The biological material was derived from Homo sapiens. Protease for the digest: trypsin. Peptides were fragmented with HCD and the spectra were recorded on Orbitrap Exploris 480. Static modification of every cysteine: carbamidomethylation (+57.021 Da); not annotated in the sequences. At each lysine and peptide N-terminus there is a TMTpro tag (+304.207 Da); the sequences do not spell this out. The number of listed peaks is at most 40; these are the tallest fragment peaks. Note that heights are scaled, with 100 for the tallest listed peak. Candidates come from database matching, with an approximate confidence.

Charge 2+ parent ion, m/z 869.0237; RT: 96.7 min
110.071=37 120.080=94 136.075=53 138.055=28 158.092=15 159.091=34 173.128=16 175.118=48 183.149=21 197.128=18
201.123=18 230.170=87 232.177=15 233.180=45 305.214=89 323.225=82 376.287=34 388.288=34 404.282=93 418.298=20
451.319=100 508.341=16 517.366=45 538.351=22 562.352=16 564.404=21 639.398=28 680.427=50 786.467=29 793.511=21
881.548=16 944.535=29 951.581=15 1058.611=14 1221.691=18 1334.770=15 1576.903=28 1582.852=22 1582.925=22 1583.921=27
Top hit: VLYLSAFTSK
P(correct): 0.99
Intensity explained: 51%; Cleavages seen: 8 of 9; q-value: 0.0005; From protein: Thy-1 membrane glycoprotein (THY1, P04216); Position in protein: 88-97; Organism: Homo sapiens; Observed mass: 1736.033 Da; Order taken from the database: S5-A6
Annotated peaks:
110.071=37[unassigned] 120.080=94[immonium F] 136.075=53[immonium Y] 138.055=28[unassigned] 158.092=15[unassigned] 159.091=34[unassigned] 173.128=16[int LS-CO] 175.118=48[unassigned] 183.149=21[unassigned] 197.128=18[unassigned]
201.123=18[int LS] 230.170=87[unassigned] 232.177=15[unassigned] 233.180=45[unassigned] 305.214=89[tag ion] 323.225=82[unassigned] 376.287=34[a1] 388.288=34[unassigned] 404.282=93[b1] 418.298=20[unassigned]
451.319=100[y1] 508.341=16[unassigned] 517.366=45[b2] 538.351=22[y2] 562.352=16[unassigned] 564.404=21[unassigned] 639.398=28[y3] 680.427=50[b3] 786.467=29[y4] 793.511=21[b4]
881.548=16[unassigned] 944.535=29[y6] 951.581=15[b6] 1058.611=14[unassigned] 1221.691=18[unassigned] 1334.770=15[unassigned] 1576.903=28[unassigned] 1582.852=22[unassigned] 1582.925=22[unassigned] 1583.921=27[unassigned]